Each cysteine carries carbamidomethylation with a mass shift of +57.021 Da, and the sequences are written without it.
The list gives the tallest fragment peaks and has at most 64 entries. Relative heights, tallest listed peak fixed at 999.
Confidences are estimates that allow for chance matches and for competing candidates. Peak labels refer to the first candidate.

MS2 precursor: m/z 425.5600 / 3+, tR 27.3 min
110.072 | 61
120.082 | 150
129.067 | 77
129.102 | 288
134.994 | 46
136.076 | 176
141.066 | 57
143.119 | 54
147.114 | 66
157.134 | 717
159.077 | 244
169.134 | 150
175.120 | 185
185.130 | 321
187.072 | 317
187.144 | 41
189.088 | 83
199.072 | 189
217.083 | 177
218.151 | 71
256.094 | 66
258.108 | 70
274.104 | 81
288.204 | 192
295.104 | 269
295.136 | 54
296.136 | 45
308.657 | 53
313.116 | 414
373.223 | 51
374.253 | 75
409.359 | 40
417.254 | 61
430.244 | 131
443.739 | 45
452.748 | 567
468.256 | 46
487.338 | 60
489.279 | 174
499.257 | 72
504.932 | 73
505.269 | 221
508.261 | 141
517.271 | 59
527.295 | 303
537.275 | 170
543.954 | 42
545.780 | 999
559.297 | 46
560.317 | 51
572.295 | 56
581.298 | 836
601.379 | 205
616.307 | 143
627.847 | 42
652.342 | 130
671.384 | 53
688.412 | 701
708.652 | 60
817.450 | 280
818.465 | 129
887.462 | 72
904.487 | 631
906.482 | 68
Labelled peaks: 218.15 = y2 +KA; 374.25 = y3 +R; 487.34 = y4 +L; 601.38 = y5 +N; 688.41 = y6 +S; 817.45 = y7 +E; 904.49 = y8 +S; 452.75 = y8++; 517.27 = y9++ +E; 545.78 = y10++ +G; 581.30 = y11++ +A; 185.13 = b2 +LA; 671.38 = y6-NH3; 887.46 = y8-NH3; 443.74 = y8-H2O++; 508.26 = y9-H2O++; 572.30 = y11-H2O++; 157.13 = a2; 129.07 = int AG; 159.08 = int GE-CO; 187.07 = int GE; 189.09 = int ES-CO; 199.07 = int ES-H2O; 217.08 = int ES; 256.09 = int GES-H2O; 258.11 = int AGE; 274.10 = int GES
Proposed sequence: LAGESESNLRKA (90%)
Formula: C52H91N17O20
Precursor mass error: -3.5 ppm
Intensity explained: 62%
Backbone bonds with an ion: 10 of 11
Protein: Transitional endoplasmic reticulum ATPase (VCP, P55072)
Protein's organism: Homo sapiens
Neutral mass: 1273.658 Da

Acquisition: Sample species: Homo sapiens. Method used for fragmentation: HCD.